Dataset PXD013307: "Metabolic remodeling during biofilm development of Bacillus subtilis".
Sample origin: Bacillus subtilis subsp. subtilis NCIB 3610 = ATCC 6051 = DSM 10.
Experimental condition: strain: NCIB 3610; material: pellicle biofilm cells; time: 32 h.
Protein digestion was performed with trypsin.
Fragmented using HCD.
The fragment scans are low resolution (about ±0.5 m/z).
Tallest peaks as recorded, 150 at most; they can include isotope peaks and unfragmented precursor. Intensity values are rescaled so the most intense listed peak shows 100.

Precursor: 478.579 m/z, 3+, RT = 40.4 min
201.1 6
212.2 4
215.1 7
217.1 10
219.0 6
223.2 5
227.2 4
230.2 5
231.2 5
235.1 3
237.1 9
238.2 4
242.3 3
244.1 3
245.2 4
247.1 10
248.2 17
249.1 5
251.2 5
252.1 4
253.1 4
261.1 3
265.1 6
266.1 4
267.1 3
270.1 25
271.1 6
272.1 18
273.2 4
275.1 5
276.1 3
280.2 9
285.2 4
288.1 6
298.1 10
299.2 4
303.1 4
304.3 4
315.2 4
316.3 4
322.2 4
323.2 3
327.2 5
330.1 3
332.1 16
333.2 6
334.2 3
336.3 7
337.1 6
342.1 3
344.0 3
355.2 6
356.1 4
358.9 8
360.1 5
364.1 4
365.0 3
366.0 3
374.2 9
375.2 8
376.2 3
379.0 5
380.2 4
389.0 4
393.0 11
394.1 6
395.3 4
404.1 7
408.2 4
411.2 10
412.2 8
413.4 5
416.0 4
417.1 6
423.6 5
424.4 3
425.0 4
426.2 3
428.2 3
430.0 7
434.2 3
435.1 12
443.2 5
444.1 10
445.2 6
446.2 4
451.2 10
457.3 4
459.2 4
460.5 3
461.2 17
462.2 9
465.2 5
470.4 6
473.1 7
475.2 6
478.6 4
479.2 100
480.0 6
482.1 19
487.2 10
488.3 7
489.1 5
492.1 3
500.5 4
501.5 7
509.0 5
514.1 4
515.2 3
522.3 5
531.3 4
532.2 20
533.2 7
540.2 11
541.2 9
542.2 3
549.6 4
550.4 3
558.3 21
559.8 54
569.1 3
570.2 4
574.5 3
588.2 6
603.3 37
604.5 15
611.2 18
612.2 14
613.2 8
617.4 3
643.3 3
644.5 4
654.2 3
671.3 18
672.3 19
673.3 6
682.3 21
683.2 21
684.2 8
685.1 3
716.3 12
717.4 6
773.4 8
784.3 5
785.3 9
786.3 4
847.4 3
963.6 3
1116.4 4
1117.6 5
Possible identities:
- EWGVDMLAAGTRK (0.99)
Modified residues: none
Elemental formula: C62H100N18O19S
Calculated monoisotopic mass: 1432.7133 Da
Species: Bacillus subtilis
Measured neutral mass: 1432.715 Da
Order not shown by the fragments: E1-W2, R12-K13
Peak identities: 288.1: a_2+, 303.1: y_2+, 358.9: y_7++, 404.1: y_3+, 444.1: y_4-NH3+ or a_4+, 461.2: y_4+, 482.1: y_9++, 487.2: b_9++, 531.3: y_10++, 532.2: y_5+, 533.2: y_5+ isotope, 559.8: y_11++, 603.3: y_6+, 716.3: y_7+, 717.4: y_7+ isotope, 847.4: y_8+